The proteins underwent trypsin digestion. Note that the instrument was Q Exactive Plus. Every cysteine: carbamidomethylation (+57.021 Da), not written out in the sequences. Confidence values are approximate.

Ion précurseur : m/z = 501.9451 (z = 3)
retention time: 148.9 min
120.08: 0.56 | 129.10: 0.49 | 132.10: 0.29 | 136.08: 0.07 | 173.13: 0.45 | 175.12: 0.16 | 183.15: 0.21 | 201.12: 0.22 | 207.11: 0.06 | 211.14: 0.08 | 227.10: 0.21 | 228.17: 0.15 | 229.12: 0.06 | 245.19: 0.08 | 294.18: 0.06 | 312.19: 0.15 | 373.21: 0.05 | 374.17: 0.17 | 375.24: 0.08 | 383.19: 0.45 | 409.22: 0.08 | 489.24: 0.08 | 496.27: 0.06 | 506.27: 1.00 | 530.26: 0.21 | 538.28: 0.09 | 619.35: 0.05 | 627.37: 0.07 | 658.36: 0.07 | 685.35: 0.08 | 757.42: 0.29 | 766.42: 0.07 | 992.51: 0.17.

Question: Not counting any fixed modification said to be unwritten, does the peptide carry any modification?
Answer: No, none to report.

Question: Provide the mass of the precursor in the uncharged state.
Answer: The expression (m/z − 1.00728) × 3 evaluates to 1502.813 Da.

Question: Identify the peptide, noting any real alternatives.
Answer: {"SLPITPEFIPSFR": "99%"}

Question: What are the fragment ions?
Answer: 175.12 [y1], 409.22 [y3], 506.27 [y4], 619.35 [y5], 766.42 [y6], 992.51 [y8], 201.12 [b2], 489.24 [y4-17], 538.28 [y9-18(2+)], 173.13 [a2], 496.27 [p-17(3+)], 183.15 [internal-LP-28], 211.14 [internal-LP], 227.10 [internal-PE], 294.18 [internal-PIT-18], 312.19 [internal-PIT], 374.17 [internal-PEF], 685.35 [internal-PITPEF], 120.08 [F immonium]

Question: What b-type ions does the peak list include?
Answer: b2.